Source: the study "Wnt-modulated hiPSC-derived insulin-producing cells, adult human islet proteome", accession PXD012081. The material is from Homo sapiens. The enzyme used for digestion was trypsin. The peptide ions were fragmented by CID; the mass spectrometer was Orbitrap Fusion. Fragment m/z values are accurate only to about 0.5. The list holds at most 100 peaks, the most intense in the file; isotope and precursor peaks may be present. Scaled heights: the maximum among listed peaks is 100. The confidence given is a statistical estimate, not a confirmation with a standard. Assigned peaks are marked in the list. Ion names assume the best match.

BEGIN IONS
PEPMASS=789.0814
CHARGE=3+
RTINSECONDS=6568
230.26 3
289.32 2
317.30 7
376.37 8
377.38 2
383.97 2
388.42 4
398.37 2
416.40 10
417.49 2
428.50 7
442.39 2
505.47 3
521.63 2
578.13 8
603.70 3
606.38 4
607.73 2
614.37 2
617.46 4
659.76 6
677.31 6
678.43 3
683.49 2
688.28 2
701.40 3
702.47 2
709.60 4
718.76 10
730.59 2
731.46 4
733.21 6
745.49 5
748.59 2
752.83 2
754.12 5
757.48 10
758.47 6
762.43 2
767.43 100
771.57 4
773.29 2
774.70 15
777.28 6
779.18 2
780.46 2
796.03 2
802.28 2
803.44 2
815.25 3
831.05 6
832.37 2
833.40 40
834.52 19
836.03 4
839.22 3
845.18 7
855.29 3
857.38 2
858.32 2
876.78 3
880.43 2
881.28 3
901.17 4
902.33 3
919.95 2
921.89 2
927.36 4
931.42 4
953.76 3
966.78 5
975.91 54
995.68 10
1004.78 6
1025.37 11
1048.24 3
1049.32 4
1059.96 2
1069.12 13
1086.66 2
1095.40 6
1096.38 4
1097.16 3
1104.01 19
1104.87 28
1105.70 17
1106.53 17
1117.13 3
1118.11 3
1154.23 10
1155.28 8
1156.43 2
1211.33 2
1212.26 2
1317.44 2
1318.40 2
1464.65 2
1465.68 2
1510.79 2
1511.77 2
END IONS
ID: no reliable match
Precursor neutral mass: 2364.222 Da